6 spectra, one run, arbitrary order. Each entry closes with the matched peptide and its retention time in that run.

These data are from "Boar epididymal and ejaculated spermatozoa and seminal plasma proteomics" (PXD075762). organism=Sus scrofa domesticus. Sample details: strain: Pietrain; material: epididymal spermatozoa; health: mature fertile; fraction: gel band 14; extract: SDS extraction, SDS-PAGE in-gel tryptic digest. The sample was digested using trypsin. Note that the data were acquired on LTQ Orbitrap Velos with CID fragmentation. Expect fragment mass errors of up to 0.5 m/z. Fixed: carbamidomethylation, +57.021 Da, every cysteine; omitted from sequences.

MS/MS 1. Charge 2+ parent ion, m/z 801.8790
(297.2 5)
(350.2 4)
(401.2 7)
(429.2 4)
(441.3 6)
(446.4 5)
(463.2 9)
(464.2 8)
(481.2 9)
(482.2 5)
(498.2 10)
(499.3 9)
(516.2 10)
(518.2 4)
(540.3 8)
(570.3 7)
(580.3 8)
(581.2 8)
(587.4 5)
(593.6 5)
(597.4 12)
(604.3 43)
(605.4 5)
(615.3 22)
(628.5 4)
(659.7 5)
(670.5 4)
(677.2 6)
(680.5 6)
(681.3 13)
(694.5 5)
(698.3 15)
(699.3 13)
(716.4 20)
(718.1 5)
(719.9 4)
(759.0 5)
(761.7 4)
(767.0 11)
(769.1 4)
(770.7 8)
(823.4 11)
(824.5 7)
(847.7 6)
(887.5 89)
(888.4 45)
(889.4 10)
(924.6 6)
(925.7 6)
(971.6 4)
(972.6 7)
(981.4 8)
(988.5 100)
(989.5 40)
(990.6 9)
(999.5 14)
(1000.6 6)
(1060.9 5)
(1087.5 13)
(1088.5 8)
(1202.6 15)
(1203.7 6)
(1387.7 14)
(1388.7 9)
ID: SQGQDVTPSVYFM[Oxidation]K
Probability: 0.99
Other candidates: nothing close
Peaks accounted for: 401.2 b4, 441.3 y3, 498.2 b5-H2O, 516.2 b5, 597.4 b6-H2O, 604.3 y4, 605.4 y4 13C, 615.3 b6, 694.5 y12^2, 698.3 b7-H2O, 716.4 b7, 887.5 y7, 888.4 y7 13C, 981.4 b10-H2O, 988.5 y8, 989.5 y8 13C, 999.5 b10, 1000.6 b10 13C, 1087.5 y9, 1088.5 y9 13C, 1202.6 y10, 1203.7 y10 13C, 1387.7 y12, 1388.7 y12 13C
Retention time: 45.9 min

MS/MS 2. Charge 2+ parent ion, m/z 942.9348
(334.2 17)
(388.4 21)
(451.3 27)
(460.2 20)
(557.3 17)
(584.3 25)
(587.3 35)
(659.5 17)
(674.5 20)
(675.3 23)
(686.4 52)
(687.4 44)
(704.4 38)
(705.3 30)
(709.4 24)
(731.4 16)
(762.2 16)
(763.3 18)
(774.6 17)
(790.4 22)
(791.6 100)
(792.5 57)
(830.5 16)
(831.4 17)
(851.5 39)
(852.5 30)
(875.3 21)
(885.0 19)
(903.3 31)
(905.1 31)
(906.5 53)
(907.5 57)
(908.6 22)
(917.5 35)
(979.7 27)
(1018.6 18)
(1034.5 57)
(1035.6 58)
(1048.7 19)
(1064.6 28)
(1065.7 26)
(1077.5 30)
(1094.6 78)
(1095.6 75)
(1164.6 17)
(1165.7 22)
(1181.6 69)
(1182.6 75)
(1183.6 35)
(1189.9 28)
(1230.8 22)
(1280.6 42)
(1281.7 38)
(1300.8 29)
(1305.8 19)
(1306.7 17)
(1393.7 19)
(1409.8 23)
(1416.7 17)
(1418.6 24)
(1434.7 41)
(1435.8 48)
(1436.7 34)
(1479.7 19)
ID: EFEAQVFKDPNEFGEV
Probability: 0.99
Other candidates: nothing close
Peaks accounted for: 388.4 b3-H2O, 451.3 y4, 587.3 b5-H2O, 686.4 b6-H2O, 704.4 b6, 791.6 y7, 792.5 y7 13C, 851.5 b7, 906.5 y8, 979.7 b8, 1034.5 y9, 1077.5 b9-NH3, 1094.6 b9, 1164.6 y10-NH3, 1181.6 y10, 1280.6 y11, 1281.7 y11 13C, 1305.8 b11, 1306.7 b11 13C, 1416.7 b12-H2O, 1434.7 b12, 1479.7 y13
Retention time: 69.4 min

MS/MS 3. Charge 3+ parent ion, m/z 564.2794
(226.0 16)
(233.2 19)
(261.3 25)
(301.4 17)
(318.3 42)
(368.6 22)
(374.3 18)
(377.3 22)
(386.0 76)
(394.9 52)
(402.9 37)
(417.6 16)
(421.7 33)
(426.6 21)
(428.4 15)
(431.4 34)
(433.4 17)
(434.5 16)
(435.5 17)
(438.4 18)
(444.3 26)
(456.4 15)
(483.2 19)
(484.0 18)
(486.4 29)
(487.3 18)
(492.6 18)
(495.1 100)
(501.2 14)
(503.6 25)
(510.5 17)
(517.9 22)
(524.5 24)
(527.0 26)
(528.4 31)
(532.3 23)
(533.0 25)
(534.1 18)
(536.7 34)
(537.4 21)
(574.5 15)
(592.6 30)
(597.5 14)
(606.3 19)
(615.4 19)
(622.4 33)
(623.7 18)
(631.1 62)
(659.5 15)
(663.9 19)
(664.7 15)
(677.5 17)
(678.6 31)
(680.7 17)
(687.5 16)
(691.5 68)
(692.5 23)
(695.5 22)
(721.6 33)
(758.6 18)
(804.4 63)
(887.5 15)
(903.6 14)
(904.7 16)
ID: MELRCGGVGSQAGGRR
Probability: 0.95
Other candidates: nothing close
Peaks accounted for: 374.3 b6^2 or b3, 394.9 y8^2, 402.9 b7^2, 444.3 y9^2, 501.2 y11^2, 524.5 b10^2, 623.7 b12^2, 659.5 y13^2, 680.7 b14^2, 804.4 b7, 887.5 y9
Retention time: 36.3 min

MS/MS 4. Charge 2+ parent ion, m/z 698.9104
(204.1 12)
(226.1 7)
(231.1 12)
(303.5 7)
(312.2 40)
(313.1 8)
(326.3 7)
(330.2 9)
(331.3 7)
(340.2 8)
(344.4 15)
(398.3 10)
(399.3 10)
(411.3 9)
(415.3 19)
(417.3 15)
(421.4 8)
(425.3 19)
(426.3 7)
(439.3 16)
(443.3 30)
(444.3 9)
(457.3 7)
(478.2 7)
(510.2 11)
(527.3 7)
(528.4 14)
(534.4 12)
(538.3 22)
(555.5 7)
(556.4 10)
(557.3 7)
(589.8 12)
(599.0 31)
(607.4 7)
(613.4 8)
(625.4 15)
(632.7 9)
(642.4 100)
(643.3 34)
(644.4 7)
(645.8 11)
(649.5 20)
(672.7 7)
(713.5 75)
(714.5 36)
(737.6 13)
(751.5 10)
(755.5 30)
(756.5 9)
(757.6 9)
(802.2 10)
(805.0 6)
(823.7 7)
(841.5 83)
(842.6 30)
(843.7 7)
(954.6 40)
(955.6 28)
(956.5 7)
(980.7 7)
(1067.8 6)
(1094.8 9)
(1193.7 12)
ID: VTEILKAPQNVGK
Probability: 0.99
Other candidates: nothing close
Peaks accounted for: 204.1 y2, 312.2 b3-H2O, 330.2 b3, 399.3 y4-H2O, 415.3 a4, 417.3 y4, 421.4 y8^2, 425.3 b4-H2O, 443.3 b4, 444.3 b4 13C, 527.3 y5-H2O, 528.4 a5, 534.4 y10^2, 538.3 b5-H2O, 556.4 b5, 599.0 y11^2, 642.4 y6, 643.3 y6 13C, 649.5 y12^2, 713.5 y7, 714.5 y7 13C, 737.6 b7-H2O, 755.5 b7, 756.5 b7 13C, 841.5 y8, 842.6 y8 13C, 954.6 y9, 955.6 y9 13C, 980.7 b9, 1067.8 y10, 1094.8 b10, 1193.7 b11
Retention time: 32.1 min

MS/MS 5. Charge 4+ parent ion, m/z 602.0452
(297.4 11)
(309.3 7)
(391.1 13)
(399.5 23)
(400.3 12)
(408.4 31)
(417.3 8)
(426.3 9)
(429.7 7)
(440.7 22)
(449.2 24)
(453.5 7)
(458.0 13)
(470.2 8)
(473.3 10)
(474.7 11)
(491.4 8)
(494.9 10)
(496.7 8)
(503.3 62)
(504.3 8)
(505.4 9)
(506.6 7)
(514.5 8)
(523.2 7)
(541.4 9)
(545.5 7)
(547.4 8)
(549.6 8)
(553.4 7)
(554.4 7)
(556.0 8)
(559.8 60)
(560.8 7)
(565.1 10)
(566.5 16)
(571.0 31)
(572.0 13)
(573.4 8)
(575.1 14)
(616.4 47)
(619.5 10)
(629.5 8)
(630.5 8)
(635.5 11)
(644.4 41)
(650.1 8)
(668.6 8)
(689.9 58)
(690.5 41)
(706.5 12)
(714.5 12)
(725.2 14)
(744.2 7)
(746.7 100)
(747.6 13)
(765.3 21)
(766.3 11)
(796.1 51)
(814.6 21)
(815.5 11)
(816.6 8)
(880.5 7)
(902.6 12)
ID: QHSNSNM[Oxidation]VIM[Oxidation]LIGNKSDLESR
Probability: 0.99
Other candidates: nothing close
Peaks accounted for: 391.1 y3, 408.4 b7^2, 449.2 b4-H2O, 458.0 b8^2, 503.3 y9^2, 514.5 b9^2, 554.4 b5, 559.8 y10^2, 616.4 y11^2, 619.5 y5, 644.4 b11^2, 689.9 y12^2, 746.7 y13^2, 796.1 y14^2
Retention time: 41.4 min

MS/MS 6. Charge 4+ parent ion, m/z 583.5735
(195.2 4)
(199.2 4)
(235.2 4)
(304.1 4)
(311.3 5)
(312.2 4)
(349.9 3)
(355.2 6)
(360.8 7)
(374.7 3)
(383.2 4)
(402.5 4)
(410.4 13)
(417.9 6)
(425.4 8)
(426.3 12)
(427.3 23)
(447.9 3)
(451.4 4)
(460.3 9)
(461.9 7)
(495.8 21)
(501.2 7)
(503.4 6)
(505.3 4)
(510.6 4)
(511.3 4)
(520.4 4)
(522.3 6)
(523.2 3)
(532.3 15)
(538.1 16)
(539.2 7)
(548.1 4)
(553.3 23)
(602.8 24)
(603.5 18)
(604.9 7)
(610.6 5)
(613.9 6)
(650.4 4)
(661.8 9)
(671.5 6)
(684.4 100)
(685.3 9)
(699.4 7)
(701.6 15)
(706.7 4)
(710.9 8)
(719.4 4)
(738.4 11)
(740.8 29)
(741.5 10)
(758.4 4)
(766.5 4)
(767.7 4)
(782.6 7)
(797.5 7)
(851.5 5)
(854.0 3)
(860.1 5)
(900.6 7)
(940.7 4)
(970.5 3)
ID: KIGQPTLLLYVDAGPETMTKR
Probability: 0.99
Other candidates: nothing close
Peaks accounted for: 410.4 b4-NH3, 426.3 b8^2, 427.3 b4, 460.3 y8^2, 495.8 y9^2, 532.3 y14^3, 553.3 y10^2, 602.8 y11^2, 613.9 b11^2, 671.5 b12^2, 684.4 y12^2, 738.4 b7, 740.8 y13^2, 797.5 y14^2, 851.5 b8, 854.0 y15^2
Retention time: 58.2 min